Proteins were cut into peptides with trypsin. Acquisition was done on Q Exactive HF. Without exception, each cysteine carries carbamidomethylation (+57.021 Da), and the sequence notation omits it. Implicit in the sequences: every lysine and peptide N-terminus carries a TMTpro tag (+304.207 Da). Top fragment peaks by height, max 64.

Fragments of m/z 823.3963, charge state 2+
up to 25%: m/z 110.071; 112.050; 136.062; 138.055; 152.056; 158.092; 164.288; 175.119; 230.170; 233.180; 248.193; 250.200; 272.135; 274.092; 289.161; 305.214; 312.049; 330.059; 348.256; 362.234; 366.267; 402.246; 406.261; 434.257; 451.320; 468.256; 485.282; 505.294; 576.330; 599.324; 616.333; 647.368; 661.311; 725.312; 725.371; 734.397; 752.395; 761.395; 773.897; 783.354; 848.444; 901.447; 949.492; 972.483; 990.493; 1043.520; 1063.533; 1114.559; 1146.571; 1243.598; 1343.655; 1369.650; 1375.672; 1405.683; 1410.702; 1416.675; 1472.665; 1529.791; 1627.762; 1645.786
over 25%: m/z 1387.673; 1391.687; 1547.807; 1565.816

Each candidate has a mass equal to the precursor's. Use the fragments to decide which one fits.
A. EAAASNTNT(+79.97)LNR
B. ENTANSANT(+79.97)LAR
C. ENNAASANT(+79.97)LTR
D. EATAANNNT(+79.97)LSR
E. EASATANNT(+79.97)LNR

A fits best. Tally of matched b and y ions: 11 for A, 2 for B, 2 for C, 3 for D and 7 for E.

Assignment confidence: 99%
Peak identities: 158.092 = y1-17; 175.119 = y1; 272.135 = y2-17; 289.161 = y2; 305.214 = cleaved tag; 402.246 = y3; 406.261 = a1; 434.257 = b1; 485.282 = y4-98; 505.294 = b2; 576.330 = b3; 599.324 = y5-98; 647.368 = b4; 734.397 = b5; 848.444 = b6; 901.447 = y8-98; 949.492 = b7; 972.483 = y9-98; 1043.520 = y10-98; 1063.533 = b8; 1114.559 = y11-98; 1146.571 = b9-98; 1645.786 = precursor